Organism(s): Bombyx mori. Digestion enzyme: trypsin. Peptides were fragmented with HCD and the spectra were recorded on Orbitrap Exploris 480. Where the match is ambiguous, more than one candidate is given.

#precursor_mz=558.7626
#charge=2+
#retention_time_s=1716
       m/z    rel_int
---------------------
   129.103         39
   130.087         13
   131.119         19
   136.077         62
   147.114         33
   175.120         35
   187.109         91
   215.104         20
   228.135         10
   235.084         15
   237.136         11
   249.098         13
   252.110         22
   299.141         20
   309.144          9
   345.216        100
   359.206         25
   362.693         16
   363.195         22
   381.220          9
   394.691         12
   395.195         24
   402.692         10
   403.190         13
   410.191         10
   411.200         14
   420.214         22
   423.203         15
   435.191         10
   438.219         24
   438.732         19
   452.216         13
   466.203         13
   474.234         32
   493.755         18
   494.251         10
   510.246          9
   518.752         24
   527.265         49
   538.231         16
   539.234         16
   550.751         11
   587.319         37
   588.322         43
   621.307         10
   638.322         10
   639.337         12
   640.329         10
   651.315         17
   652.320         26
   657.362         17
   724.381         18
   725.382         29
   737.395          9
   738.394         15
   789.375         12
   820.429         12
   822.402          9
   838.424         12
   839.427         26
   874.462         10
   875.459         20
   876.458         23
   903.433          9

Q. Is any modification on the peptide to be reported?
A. Yes, the peptide is modified: oxidation on M8.

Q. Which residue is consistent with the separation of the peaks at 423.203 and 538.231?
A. A residue mass of 115.027, that of aspartate (D), matches the observed gap of 115.028.

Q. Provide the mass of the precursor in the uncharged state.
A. 1115.511 Da, where the mass equals 2 times (m/z − 1.00728).

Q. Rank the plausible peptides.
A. DVNHLDTM(ox)R (firm, 99%)

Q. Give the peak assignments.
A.
| m/z | ion |
|---|---|
| 187.109 | a2+ |
| 587.319 | y5-CH4SO+ |
| 175.120 | y1+ |
| 474.234 | y4-CH4SO+ |
| 359.206 | y3-CH4SO+ |
| 215.104 | b2+ |
| 724.381 | y6-CH4SO+ |
| 651.315 | y5+ |
| 538.231 | y4+ |
| 362.693 | y6-CH4SO++ |
| 423.203 | y3+ |
| 466.203 | b4+ |
| 838.424 | y7-CH4SO+ |
| 394.691 | y6++ |

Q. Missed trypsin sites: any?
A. The peptide contains none.

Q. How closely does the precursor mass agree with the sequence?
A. Expected m/z 558.7588; deviation +6.9 ppm.

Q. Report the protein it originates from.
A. Egg protein 80 (E5EVW0), residues 551 to 559 (shared; other genes: 1).